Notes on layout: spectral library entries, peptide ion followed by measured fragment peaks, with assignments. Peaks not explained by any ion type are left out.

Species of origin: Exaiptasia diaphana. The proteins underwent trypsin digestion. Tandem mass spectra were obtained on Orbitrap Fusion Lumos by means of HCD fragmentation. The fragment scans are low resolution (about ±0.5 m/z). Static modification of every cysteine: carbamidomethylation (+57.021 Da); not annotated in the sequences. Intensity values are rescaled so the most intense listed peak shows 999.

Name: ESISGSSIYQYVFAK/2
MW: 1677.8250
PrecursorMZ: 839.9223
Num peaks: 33
120.08 262 immonium F
129.07 257 y1-H2O
136.11 302 immonium Y
147.03 261 y1
189.07 172 a2
199.05 521 b2-H2O
201.09 242 y2-NH3
217.10 532 b2
218.07 366 y2
312.10 508 b3-H2O
365.20 535 y3
366.16 152 y3 13C
399.14 309 b4-H2O
464.19 339 y4
465.14 141 y4 13C
543.11 137 b6-H2O
627.26 458 y5
628.23 173 y5 13C
630.19 136 b7-H2O
737.23 195 y6-H2O
755.34 338 y6
918.36 999 y7
919.33 460 y7 13C
1031.40 341 y8
1032.43 158 y8 13C
1118.45 502 y9
1119.45 315 y9 13C
1205.51 287 y10
1206.46 172 y10 13C
1262.45 454 y11
1263.48 363 y11 13C
1349.48 568 y12
1350.51 417 y12 13C
P(correct): 0.99

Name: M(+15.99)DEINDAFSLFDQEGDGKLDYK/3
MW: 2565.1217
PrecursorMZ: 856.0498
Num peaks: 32
120.06 596 immonium F
129.09 316 y1-H2O
136.05 260 immonium Y
147.09 298 y1
263.05 940 b2
310.17 828 y2
392.06 999 b3
393.05 201 b3 13C
425.16 219 y3
505.19 194 b4
538.22 253 y4
707.57 199 y12 2+ or b12 2+
723.28 441 y6
734.22 211 b6
764.39 222 y13 2+
805.28 197 b7
808.34 217 y14 2+
838.30 198 y7
881.57 347 y15 2+
895.31 592 y8
896.29 306 y8 13C
974.45 227 y17 2+
1021.31 182 b9-H2O
1022.39 206 b9-NH3 or y18-H2O 2+
1024.38 358 y9
1025.42 217 y9 13C
1031.48 446 y18 2+
1088.51 241 y19 2+
1135.38 341 b10-NH3 or y10-NH3
1267.41 315 y11
1268.42 177 y11 13C
1414.46 205 b12 or y12
P(correct): 0.99

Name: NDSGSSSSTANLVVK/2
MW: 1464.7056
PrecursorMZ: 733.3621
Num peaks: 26
147.10 448 y1
202.10 363 a2
230.05 999 b2
246.10 347 y2
317.13 243 b3
345.14 265 y3
356.07 185 b4-H2O
458.21 147 y4
548.23 133 b6
572.32 273 y5
573.37 131 y5 13C
643.34 326 y6
744.33 380 y7
745.37 131 y7 13C
831.38 577 y8
832.38 256 y8 13C
918.41 663 y9
919.38 317 y9 13C
1005.46 757 y10
1006.46 447 y10 13C
1092.46 372 y11
1093.44 249 y11 13C
1149.46 586 y12
1150.49 369 y12 13C
1236.52 333 y13
1237.47 226 y13 13C
P(correct): 0.99

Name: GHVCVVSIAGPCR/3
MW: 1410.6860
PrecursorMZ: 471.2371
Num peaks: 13
175.11 592 y1
294.13 356 b3
370.27 999 b7 2+
432.13 395 y3
453.24 295 b9-H2O 2+
454.13 572 b4
462.22 459 b9 2+
489.16 609 y4
553.15 431 b5
560.17 831 y5
561.17 359 y5 13C
652.20 363 b6
760.28 325 y7
P(correct): 0.99

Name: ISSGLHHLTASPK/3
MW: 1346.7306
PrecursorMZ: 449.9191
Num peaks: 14
129.11 999 y1-H2O
147.09 418 y1
173.10 290 a2
201.06 280 b2
244.10 432 y2
331.17 170 y3
402.22 142 y4
445.94 256 y8 2+
503.21 302 y5
574.34 284 y11 2+
616.29 168 y6
617.76 704 y12 2+
753.32 325 y7
754.33 166 y7 13C
P(correct): 0.99